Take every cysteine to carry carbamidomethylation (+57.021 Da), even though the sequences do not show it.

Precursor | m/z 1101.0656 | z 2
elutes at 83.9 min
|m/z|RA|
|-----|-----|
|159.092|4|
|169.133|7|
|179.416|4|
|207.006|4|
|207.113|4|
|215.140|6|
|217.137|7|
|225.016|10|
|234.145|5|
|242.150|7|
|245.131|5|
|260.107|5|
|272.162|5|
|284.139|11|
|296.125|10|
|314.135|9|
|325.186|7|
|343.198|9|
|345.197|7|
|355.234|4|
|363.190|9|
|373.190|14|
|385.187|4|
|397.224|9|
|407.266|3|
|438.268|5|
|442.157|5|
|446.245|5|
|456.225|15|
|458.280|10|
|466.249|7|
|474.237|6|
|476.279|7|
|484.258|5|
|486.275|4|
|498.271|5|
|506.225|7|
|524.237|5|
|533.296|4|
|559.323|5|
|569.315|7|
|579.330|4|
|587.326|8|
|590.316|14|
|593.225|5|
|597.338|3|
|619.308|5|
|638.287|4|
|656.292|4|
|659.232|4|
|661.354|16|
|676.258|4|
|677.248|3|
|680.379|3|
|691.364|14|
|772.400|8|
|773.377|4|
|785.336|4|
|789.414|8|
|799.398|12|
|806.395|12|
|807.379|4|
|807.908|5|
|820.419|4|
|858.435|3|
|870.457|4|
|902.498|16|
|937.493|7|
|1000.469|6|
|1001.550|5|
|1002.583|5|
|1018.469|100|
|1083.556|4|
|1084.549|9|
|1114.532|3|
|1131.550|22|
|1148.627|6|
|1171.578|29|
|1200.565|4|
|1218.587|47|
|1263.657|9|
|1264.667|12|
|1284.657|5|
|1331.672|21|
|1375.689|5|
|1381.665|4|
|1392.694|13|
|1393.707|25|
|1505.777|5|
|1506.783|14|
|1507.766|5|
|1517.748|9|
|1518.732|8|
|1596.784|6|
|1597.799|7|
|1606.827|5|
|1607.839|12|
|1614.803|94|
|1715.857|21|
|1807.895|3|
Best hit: LMAGITPWLSLPDDNTLESK [0.98]
Mass error: +3.7 ppm
Explained intensity: 57%
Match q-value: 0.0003
Protein: DUF2264 domain-containing protein (PBR_1257, D8DTK6)
Location: 42-61
Species: Segatella baroniae
Order not shown by the fragments: L1-M2, A3-G4, P12-D13, N15-T16, S19-K20
Labelled peaks: 234.145 -> y2 | 363.190 -> y3 | 476.279 -> y4 | 691.364 -> y6 | 806.395 -> y7 | 1018.469 -> y9 | 1131.550 -> y10 | 1218.587 -> y11 | 1331.672 -> y12 | 1517.748 -> y13 | 1614.803 -> y14 | 807.908 -> y14^2 | 1715.857 -> y15 | 858.435 -> y15^2 | 245.131 -> b2 | 373.190 -> b4 | 486.275 -> b5 | 587.326 -> b6 | 870.457 -> b8 | 1000.469 -> y9-18 | 1114.532 -> y10-17 | 1200.565 -> y11-18 | 1596.784 -> y14-18 | 1597.799 -> y14-17 | 799.398 -> y14-17^2 | 569.315 -> b6-18 | 217.137 -> a2 | 345.197 -> a4 | 458.280 -> a5 | 215.140 -> internal IT | 242.150 -> internal AGI | 260.107 -> internal MAG | 272.162 -> internal GIT | 284.139 -> internal PW | 343.198 -> internal AGIT | 385.187 -> internal TPW | 397.224 -> internal PWL | 442.157 -> internal PDDN | 484.258 -> internal PWLS | 498.271 -> internal ITPW | 597.338 -> internal PWLSL | 656.292 -> internal PDDNTL | 159.092 -> immonium W
Probable co-eluting peptide: YADNETIEDFVLQAGGLTDK (2+), giving 533.296 -> y5 | 590.316 -> y6 | 593.225 -> b5 | 661.354 -> y7 | 789.414 -> y8 | 902.498 -> y9 | 1148.627 -> y11 | 1263.657 -> y12 | 1606.827 -> y15

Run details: The sample was prepared from Segatella baroniae B14. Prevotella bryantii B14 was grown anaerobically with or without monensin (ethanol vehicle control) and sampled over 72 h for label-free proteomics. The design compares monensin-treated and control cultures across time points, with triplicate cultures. Sample details: strain: B14; material: cells; medium: M2-B. The protease used was trypsin. Peptides were fragmented with HCD and the spectra were recorded on Q Exactive HF.